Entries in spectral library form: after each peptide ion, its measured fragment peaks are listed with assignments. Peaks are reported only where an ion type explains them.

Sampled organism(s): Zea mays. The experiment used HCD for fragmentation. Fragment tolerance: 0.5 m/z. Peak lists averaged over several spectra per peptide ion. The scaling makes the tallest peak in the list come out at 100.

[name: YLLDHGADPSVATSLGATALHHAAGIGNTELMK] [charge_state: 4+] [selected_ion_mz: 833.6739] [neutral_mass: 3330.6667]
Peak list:
896.8  100% y18^2+
885.5  48% b8 or b18^2+
1051.6  44% b10-H2O
996.9  37% y20^2+
1047.4  32% y21^2+
136.0  31% imm Y
1241.7  29% y12
953.4  28% y19^2+
1052.6  24% b10-H2O 13C
1069.6  24% b10
1104.7  23% y11
1239.7  22% b12
1033.6  20% y10
1082.9  20% y22^2+
1240.7  19% b12 13C
792.5  19% y7
585.0  19% b11^2+
249.3  18% a2
1070.6  17% b10 13C
1168.6  17% b11
620.6  16% b12^2+
962.5  16% y9
1242.7  14% y12 13C
277.2  13% b2
278.2  13% y2
391.4  12% y3
1105.7  12% y11 13C
1169.6  12% b11 13C
Conf.: firm

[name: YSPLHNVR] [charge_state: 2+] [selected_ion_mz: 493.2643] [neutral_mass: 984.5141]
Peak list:
525.4  100% y4
735.5  93% y6
736.5  26% y6 13C
822.6  9% y7
274.3  6% y2
371.3  4% y3-NH3
621.4  2% y5-NH3
Conf.: firm

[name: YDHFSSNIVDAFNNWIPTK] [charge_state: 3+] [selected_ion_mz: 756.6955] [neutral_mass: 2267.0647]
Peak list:
345.3  100% y3
964.5  38% b8
851.4  36% b7
965.5  17% b8 13C
833.4  16% b7-H2O
458.3  14% y4
1063.6  10% b9
563.3  10% b4
1249.6  10% b11
844.5  8% y15-H2O^2+
1178.6  7% b10
737.4  7% b6
230.2  6% y2-H2O
1090.7  6% y9
702.5  5% y18^3+
1179.6  4% b10 13C
855.5  4% y7-NH3
Conf.: firm

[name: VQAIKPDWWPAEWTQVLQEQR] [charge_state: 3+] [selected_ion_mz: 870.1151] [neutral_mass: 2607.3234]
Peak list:
673.5  100% y5
1001.7  97% y8
159.1  76% imm W
900.6  69% y7
772.6  68% y6
560.4  67% y4
1187.7  63% y9
1124.7  60% b9
1484.9  50% y12
228.2  47% b2
303.3  46% y2
1002.7  42% y8 13C
1485.9  38% y12 13C
1125.7  35% b9 13C
1316.8  35% y10
1188.7  35% y9 13C
432.3  32% y3
674.5  31% y5 13C
901.6  28% y7 13C
883.6  25% y7-NH3
743.1  24% y12^2+
938.6  24% b8
175.2  23% y1
773.5  23% y6 13C
412.3  21% b4
1317.8  21% y10 13C
1387.8  20% y11
561.4  17% y4 13C
711.6  16% b12^2+
1421.9  15% b12
1388.9  15% y11 13C
211.2  15% b2-NH3
882.6  12% y7-H2O
939.6  12% b8 13C
543.4  11% y4-NH3
656.5  11% y5-NH3
Conf.: firm